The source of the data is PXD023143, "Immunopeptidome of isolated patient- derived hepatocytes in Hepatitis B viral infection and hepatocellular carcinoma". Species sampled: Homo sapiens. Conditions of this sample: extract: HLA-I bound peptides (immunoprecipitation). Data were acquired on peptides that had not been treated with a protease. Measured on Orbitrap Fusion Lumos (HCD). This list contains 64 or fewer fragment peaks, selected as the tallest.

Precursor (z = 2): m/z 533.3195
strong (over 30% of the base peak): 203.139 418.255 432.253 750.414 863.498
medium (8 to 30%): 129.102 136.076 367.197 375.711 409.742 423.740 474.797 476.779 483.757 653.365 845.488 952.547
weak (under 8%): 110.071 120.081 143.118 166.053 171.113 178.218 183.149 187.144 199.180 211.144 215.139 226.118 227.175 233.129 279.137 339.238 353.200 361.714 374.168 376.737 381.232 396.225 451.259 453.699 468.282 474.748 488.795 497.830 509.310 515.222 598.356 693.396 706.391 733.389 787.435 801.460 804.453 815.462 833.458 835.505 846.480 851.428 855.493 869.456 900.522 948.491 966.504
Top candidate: LPKEPQGIIA
Posterior probability: 99%
PTMs: none
Chemical formula: C49H84N12O14
Theoretical neutral mass: 1064.6230 Da
Bond coverage: 8 of 9
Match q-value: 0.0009
Order not shown by the fragments: P5-Q6
Matched peaks:
143.118: internal GI-28
171.113: internal GI
183.149: a(2)
199.180: internal II-28
203.139: y(2)
211.144: b(2)
226.118: internal PQ
227.175: internal II
339.238: b(3)
367.197: b(7)-17^2
375.711: b(7)^2
396.225: internal PQGI
423.740: b(8)-17^2
432.253: b(8)^2
451.259: b(4)-17
468.282: b(4)
476.779: y(9)^2
488.795: b(9)^2
509.310: internal PQGII
598.356: y(6)
693.396: b(6)
733.389: b(7)-17
750.414: b(7)
835.505: a(8)
845.488: b(8)-18
846.480: b(8)-17
855.493: y(8)
863.498: b(8)
952.547: y(9)